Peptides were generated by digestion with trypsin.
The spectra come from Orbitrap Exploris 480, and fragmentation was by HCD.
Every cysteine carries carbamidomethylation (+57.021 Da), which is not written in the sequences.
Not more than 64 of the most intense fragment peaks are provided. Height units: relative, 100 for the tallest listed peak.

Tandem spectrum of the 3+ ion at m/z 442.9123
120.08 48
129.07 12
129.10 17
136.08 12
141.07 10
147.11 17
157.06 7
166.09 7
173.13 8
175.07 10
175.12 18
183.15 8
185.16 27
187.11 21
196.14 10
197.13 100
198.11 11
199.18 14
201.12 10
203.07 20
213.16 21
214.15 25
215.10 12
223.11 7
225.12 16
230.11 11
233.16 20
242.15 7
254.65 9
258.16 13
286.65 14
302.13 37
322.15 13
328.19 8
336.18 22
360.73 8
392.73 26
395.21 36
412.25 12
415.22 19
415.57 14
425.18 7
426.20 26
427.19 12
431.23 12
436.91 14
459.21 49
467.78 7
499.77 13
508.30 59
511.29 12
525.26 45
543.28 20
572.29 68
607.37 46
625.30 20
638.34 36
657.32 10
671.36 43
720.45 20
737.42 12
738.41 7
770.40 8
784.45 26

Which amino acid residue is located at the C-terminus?
Arginine, symbol R.

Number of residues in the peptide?
Residues: 11.

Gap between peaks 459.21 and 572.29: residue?
The difference is 113.08, which corresponds to leucine or isoleucine (L/I), residue mass 113.08.

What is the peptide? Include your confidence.
QLSDVLVLHM(+15.99)R
Posterior probability: 99%
Other possibilities: n/a

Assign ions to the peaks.
175.12,y1
198.11,y3-CH4SO^2
214.15,a2
225.12,b2-NH3
230.11,y3^2
242.15,b2
254.65,y4-CH4SO^2
258.16,y2-CH4SO
286.65,y4^2
302.13,int(SDV)
322.15,y2
328.19,int(DVL)
336.18,y5^2
360.73,y6-CH4SO^2
392.73,y6^2
395.21,y3-CH4SO
415.22,int(LSDV)
426.20,b4-H2O
436.91,precursor-H2O^3
459.21,y3
467.78,y8-CH4SO^2
499.77,y8^2
508.30,y4-CH4SO
525.26,b5-H2O
572.29,y4
607.37,y5-CH4SO
638.34,b6-H2O
671.36,y5
720.45,y6-CH4SO
737.42,b7-H2O
738.41,b7-NH3
784.45,y6

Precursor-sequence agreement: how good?
The error is +1.9 ppm, given a calculated m/z of 442.9115.